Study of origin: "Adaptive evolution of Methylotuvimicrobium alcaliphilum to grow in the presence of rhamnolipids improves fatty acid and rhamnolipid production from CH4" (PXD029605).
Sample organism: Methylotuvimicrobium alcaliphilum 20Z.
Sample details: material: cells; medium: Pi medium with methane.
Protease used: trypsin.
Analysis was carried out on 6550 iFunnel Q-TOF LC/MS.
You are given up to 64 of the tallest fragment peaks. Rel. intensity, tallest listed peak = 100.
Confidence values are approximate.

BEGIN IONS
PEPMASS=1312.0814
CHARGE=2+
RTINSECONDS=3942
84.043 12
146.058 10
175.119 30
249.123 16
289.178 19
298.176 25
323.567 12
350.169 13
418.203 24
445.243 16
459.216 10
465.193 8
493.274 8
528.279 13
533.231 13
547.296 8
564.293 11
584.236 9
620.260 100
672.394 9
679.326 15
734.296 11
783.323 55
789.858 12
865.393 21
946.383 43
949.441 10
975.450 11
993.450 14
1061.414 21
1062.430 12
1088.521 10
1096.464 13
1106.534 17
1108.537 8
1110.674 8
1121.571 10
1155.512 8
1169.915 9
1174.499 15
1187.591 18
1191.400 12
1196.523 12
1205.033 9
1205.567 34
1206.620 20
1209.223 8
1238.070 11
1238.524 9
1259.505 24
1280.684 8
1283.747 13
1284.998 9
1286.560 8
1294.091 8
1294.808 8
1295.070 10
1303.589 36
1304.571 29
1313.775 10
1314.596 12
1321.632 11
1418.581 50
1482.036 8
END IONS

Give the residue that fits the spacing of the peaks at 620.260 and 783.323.
That is a gap of 163.063, so it matches tyrosine (Y) (residue mass 163.063).

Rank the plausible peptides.
* TLTFTDGEQLVDELDYYSDENR, 99%

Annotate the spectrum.
175.119	y1
418.203	y3
533.231	y4
620.260	y5
783.323	y6
946.383	y7
1061.414	y8
1174.499	y9
1418.581	y11
1205.033	y20^2+
564.293	b5
679.326	b6
865.393	b8
993.450	b9
1106.534	b10
298.176	b3-H2O
445.243	b4-H2O
975.450	b9-H2O
1088.521	b10-H2O
1187.591	b11-H2O
1303.589	prec-NH3^2+
249.123	int. TF
350.169	int. TFT
84.043	Imm-E-H2O

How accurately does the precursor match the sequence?
A theoretical m/z of 1312.0877 puts the error at -4.8 ppm.

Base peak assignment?
Identity of m/z 620.260: y5 - the last 5 residues (SDENR), charge 1+.

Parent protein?
MxaD-like protein, involved in methanol oxidation (mxaD, G4SV18), residues 74 to 95.

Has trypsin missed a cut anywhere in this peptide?
None.